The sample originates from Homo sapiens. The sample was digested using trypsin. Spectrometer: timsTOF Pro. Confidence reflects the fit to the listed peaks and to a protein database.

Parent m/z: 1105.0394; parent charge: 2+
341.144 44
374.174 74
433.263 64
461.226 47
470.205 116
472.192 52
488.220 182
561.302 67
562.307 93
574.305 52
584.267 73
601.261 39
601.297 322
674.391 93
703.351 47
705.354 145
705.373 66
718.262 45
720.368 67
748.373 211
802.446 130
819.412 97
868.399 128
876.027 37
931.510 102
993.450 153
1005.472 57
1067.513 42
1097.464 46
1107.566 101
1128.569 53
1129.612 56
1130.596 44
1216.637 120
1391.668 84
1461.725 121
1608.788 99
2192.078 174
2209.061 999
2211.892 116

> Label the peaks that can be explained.
  561.302 y4
  674.391 y5
  802.446 y6
  1129.612 y9
  1216.637 y10
  1461.725 y12
  1608.788 y13
  341.144 b3
  488.220 b4
  601.297 b5
  748.373 b6
  819.412 b7
  993.450 b8
  470.205 b4-H2O
  584.267 b5-NH3
  374.174 int. PEF

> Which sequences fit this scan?
NPEFIFAC[Propionamide]SQAQQLEWVK, probability 0.99

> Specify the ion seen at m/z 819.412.
The peak at m/z 819.412 is assigned to b7, which represents the first 7 residues (NPEFIFA), charge 1+.

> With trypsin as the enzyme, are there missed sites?
No site was missed.

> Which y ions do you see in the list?
y4, y5, y6, y9, y10, y12 and y13.

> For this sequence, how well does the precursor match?
Expected m/z 1105.0410; deviation -1.4 ppm.